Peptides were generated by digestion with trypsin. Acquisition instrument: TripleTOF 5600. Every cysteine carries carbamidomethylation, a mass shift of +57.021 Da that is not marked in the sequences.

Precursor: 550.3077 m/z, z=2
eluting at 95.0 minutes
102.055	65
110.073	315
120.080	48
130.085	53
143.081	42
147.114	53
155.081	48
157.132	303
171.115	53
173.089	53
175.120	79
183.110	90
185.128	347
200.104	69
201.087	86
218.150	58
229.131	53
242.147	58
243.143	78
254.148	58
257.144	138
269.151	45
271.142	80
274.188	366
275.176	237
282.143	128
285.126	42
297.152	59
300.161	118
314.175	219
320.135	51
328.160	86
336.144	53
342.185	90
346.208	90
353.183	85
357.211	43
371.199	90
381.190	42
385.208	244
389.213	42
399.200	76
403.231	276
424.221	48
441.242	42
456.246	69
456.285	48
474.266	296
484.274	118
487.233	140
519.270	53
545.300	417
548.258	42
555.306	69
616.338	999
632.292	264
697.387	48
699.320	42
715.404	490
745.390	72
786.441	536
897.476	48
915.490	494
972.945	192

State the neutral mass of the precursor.
Using (m/z − 1.00728) × 2, the mass is 1098.601 Da.

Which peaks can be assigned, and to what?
{"E immonium": 102.055, "y1-NH3": 130.085, "int. AA": 143.081, "y1": 147.114, "a2": 157.132, "b2": 185.128, "int. AAG": 200.104, "int. EA": 201.087, "y2": 218.150, "int. AAAG": 271.142, "y3": 275.176, "y8-NH3++": 300.161, "b3": 314.175, "y4": 346.208, "a4": 357.211, "b4": 385.208, "y5": 403.231, "y6": 474.266, "b5": 484.274, "y7": 545.300, "b6": 555.306, "y8": 616.338, "b8": 697.387, "y9": 715.404, "y10": 786.441, "y11-H2O": 897.476, "y11": 915.490}

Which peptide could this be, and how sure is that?
  ALEAVAAAGAGAK (very strong)

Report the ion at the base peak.
Peak m/z 616.338 -> y8: the last 8 residues (AAAGAGAK), charge 1+.

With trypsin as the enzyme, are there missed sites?
No.

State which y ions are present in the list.
y1, y2, y3, y4, y5, y6, y7, y8, y9, y10 and y11.

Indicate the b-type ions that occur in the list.
b2, b3, b4, b5, b6 and b8.